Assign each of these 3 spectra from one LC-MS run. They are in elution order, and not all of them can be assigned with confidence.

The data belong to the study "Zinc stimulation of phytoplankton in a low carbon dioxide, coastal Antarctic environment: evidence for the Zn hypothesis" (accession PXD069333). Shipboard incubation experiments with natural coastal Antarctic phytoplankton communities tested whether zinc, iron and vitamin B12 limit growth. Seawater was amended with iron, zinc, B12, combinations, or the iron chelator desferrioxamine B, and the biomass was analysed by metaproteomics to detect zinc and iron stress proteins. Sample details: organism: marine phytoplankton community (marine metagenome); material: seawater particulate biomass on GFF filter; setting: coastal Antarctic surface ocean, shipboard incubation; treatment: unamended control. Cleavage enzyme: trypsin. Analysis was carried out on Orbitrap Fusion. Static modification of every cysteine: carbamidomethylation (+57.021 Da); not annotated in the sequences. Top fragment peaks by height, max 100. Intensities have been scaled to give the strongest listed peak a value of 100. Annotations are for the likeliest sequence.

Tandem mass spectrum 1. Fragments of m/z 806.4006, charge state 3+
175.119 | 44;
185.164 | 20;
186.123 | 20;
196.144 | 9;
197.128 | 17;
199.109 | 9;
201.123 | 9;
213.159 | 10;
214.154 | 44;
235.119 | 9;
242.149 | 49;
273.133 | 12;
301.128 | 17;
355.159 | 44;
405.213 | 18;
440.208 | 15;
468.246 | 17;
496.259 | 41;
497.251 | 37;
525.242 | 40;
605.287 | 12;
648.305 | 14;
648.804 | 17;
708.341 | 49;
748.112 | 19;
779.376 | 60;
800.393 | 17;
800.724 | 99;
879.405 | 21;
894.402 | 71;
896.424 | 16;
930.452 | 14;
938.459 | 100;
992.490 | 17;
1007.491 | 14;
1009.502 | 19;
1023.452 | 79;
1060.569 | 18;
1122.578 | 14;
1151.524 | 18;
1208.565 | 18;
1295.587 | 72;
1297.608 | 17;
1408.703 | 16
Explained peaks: 175.119 is y1, 186.123 is int. GK, 201.123 is int. IS, 214.154 is a2, 235.119 is int. HP, 242.149 is b2, 273.133 is int. YH-CO, 301.128 is int. YH, 355.159 is int. PEQ, 405.213 is b3, 440.208 is b7-NH3(2+), 468.246 is int. PEQL, 496.259 is b8-H2O(2+), 525.242 is b4-NH3, 648.305 is y12(2+), 648.804 is y12(2+) iso1, 708.341 is y6, 779.376 is y7, 800.393 is p-H2O(3+), 800.724 is p-NH3(3+), 879.405 is b7-NH3, 894.402 is y8, 896.424 is b7, 938.459 is y17(2+), 992.490 is b8-NH3, 1009.502 is b8, 1023.452 is y9, 1122.578 is b9, 1208.565 is y11, 1295.587 is y12
Putative peptide: QLYHPEQLISGKEDAANNYAR - 50% or QLYHPEQIISGKEDAANNYAR - 50%
Observed mass: 2416.180 Da

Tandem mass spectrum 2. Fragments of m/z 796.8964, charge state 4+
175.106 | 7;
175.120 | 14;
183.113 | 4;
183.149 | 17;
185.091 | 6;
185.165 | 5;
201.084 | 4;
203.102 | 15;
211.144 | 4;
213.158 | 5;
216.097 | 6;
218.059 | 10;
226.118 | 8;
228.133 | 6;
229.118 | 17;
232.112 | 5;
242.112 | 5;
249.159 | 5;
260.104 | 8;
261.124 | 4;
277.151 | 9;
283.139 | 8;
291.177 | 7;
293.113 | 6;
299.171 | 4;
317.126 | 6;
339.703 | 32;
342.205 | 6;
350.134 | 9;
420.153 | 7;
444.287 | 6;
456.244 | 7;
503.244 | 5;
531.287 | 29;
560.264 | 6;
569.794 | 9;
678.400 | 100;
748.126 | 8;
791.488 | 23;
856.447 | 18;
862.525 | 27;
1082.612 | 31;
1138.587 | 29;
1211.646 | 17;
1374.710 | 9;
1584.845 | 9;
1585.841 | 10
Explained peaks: 175.106 is a2, 175.120 is y1, 183.149 is int. PI-CO, 185.091 is b2-H2O, 185.165 is int. VL-CO, 203.102 is b2, 211.144 is int. PI, 213.158 is int. VL, 218.059 is int. GC, 229.118 is int. LD, 232.112 is int. CV-CO, 242.112 is b3-H2O, 249.159 is int. IY-CO, 260.104 is int. CV, 277.151 is int. IY, 291.177 is y5(2+), 293.113 is int. YE, 317.126 is int. GCV, 339.703 is y6(2+), 350.134 is int. YEG, 420.153 is b4, 444.287 is y4, 503.244 is int. PIYE, 678.400 is y6, 791.488 is y7, 862.525 is y8, 1082.612 is y10, 1138.587 is y21-H2O(2+), 1211.646 is y11, 1374.710 is y12, 1584.845 is y14, 1585.841 is y14 iso1
Putative peptide: TTGCVLDSGDGVTHTVPIYEGYALPHAVVR - 90%
Monoisotopic mass: 3183.5659 Da; Precursor error: -3.0 ppm; Observed mass: 3183.556 Da

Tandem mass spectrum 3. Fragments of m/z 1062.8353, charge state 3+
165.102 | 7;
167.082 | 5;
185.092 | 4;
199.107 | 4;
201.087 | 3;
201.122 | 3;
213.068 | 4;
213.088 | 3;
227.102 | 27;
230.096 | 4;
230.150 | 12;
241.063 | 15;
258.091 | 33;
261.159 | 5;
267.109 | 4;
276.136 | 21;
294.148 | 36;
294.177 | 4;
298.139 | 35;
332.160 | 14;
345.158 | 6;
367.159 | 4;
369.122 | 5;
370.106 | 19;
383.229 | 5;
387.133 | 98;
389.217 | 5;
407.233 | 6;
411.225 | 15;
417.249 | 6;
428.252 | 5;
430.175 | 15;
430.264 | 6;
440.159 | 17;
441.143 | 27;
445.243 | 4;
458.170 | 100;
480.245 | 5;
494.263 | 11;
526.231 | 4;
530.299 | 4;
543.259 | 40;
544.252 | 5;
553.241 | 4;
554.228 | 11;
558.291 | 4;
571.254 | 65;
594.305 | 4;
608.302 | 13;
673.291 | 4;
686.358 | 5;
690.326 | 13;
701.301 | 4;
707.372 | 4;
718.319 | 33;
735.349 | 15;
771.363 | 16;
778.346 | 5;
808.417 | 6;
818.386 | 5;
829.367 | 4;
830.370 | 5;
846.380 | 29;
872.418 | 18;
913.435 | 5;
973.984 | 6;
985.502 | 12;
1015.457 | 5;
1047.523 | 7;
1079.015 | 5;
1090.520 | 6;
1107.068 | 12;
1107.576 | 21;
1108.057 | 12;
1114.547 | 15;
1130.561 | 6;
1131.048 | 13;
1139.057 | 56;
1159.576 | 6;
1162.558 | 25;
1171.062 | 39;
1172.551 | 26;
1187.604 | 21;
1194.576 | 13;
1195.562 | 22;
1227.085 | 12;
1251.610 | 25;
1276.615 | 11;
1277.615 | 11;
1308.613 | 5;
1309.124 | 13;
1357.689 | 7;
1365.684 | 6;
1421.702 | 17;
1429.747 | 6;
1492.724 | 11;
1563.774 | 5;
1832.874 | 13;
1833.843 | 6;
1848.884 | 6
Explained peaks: 167.082 is int. PS-H2O, 185.092 is int. PS, 199.107 is int. PE-CO, 201.087 is int. EA, 201.122 is int. SI, 227.102 is int. PE, 230.096 is a2, 230.150 is y2-CH4SO, 258.091 is b2, 261.159 is int. LF, 267.109 is int. HE, 276.136 is y2-H2O, 294.148 is y2, 298.139 is int. PEA, 332.160 is int. PSF, 369.122 is b3-H2O, 387.133 is b3, 389.217 is int. LFQ, 407.233 is y3, 411.225 is int. PEAL, 430.175 is a4, 430.264 is y4-CH4SO, 440.159 is b4-H2O, 445.243 is int. PSFL, 458.170 is b4, 494.263 is y4, 543.259 is a5, 553.241 is b5-H2O, 558.291 is int. PEALF, 571.254 is b5, 608.302 is y5, 690.326 is a6, 707.372 is y6-CH4SO, 718.319 is b6, 771.363 is y6, 808.417 is y7-CH4SO, 818.386 is a7, 846.380 is b7, 872.418 is y7, 985.502 is y8, 1079.015 is y19(2+), 1114.547 is y9, 1139.057 is y21-CH4SO(2+), 1162.558 is y21-NH3(2+), 1171.062 is y21(2+), 1187.604 is y10-CH4SO, 1251.610 is y10, 1308.613 is y23(2+), 1309.124 is y23(2+) iso1, 1421.702 is y12, 1492.724 is y13, 1563.774 is y14, 1832.874 is y17-CH4SO
Putative peptide: CPEALFQPSFLGM[Oxidation]EAAGIHELTYNSIM[Oxidation]K - 99%
Monoisotopic mass: 3185.4872 Da; Precursor error: -1.0 ppm; Observed mass: 3185.484 Da